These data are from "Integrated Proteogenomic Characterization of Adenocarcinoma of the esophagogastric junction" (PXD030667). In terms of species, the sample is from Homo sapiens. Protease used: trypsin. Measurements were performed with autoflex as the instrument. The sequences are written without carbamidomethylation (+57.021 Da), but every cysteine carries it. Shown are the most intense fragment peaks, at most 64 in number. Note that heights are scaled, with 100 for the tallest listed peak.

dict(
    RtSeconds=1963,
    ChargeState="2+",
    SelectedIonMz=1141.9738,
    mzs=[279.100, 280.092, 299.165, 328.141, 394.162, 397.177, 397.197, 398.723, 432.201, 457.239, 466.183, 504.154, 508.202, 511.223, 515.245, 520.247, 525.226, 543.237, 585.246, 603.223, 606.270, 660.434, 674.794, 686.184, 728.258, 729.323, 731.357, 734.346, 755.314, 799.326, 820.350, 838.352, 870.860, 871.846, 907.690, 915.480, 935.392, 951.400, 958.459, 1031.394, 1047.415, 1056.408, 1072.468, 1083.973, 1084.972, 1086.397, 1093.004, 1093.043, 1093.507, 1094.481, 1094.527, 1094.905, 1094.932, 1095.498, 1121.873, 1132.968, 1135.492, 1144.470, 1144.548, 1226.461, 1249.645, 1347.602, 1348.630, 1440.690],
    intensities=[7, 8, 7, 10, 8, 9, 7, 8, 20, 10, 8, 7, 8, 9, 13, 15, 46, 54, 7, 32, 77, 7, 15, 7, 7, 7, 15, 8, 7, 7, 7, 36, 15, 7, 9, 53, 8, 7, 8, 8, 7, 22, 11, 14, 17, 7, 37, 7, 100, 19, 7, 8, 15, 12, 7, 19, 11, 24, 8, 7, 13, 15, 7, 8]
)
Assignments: 606.27 y5, 915.48 y8 +PLV, 1347.60 y12, 870.86 y15++ +PDT[Phospho], 543.24 b5, 755.31 b7 +PD, 1135.49 y10-H2O, 1249.65 y12-H3PO4, 397.18 b4-H2O, 525.23 b5-H2O, 838.35 b8-H3PO4, 935.39 b9-H3PO4, 515.25 a5, 1093.00 p-H3PO4++, 1132.97 p-H2O++
ID: TPESQPDT[Phospho]PPGT[Phospho]PLVSQDEK (confidence 0.90)
Modifications: phosphorylation on T8 and phosphorylation on T12; Molecular formula: C90H145N23O42P2; Calculated mass: 2281.9393 Da; Explained intensity: 41%; Bonds covered: 5 of 19; Source protein: Bifunctional polynucleotide phosphatase/kinase (PNKP, Q96T60); Organism: Homo sapiens; Order taken from the database: T1-Q5, P6-D7, P9-T12, P13-V15, S16-K20